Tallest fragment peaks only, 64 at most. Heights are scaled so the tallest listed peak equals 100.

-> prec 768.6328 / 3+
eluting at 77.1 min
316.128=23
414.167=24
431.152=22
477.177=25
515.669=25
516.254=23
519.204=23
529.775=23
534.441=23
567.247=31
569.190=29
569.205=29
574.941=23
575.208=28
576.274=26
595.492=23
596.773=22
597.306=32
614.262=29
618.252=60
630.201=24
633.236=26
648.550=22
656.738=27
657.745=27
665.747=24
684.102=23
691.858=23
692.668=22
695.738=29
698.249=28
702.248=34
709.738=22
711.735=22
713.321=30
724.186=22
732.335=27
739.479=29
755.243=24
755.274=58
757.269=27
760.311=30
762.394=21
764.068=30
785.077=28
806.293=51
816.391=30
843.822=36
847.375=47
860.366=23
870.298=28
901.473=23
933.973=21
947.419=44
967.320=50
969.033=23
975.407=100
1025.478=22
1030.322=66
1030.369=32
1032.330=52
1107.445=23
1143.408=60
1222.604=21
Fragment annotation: 569.205 [y4] | 698.249 [y5 +E] | 755.274 [y6 +G] | 870.298 [y7 +D] | 1030.322 [y8 +C(+57.02)] | 515.669 [y8^2+] | 1143.408 [y9 +I] | 843.822 [y13^2+] | 618.252 [b5] | 975.407 [b8 +LDE] | 806.293 [y7-64] | 656.738 [y10-17^2+] | 713.321 [b6-18] | 431.152 [internal DEW]
Peptide call: SQEC(+57.02)LLDEWIC(+57.02)DGEM(+15.99)DC(+57.02)K
Certainty: fairly high
PTMs: carbamidomethylation on C4, carbamidomethylation on C11, oxidation on M15 and carbamidomethylation on C17
Elemental formula: C92H142N24O37S4
Theoretical neutral mass: 2302.8851 Da
Precursor mass error: -3.7 ppm
Backbone bonds with an ion: 8 of 17
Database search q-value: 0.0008
Precursor neutral mass: 2302.877 Da

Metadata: The protein sample was treated with trypsin for digestion. MS instrument: timsTOF Pro.